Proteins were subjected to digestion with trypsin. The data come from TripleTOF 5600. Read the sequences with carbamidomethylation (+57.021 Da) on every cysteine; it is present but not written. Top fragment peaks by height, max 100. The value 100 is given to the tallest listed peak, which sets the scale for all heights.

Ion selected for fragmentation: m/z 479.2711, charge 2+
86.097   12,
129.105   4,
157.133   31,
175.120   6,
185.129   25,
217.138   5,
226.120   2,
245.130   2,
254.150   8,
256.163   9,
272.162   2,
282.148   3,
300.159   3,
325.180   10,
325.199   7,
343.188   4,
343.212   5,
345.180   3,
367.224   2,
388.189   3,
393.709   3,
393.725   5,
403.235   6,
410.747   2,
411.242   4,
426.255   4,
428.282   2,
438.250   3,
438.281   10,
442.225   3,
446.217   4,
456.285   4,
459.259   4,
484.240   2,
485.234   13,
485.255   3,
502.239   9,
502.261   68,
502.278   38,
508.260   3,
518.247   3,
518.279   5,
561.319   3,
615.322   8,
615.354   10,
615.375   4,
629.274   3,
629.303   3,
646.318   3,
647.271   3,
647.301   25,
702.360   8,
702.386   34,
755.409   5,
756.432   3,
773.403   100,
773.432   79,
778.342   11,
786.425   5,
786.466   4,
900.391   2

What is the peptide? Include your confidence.
AIASIPTER
Certainty: 0.99
Runners-up: none

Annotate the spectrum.
y7	773.40
y4	502.26
y6	702.39
a2	157.13
b2	185.13
y4-NH3	485.23
immonium L/I	86.10
y5	615.35
b3	256.16
int IAS-H2O	254.15
y1	175.12
y7-H2O	755.41
b5	456.29
y3-NH3	388.19
int IAS	272.16

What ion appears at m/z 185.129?
The peak at m/z 185.129 belongs to b2, i.e. the first 2 residues (AI), charge 1+.

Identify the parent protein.
Integrin alpha-2 (ITGA2, P17301), residues 331 to 339.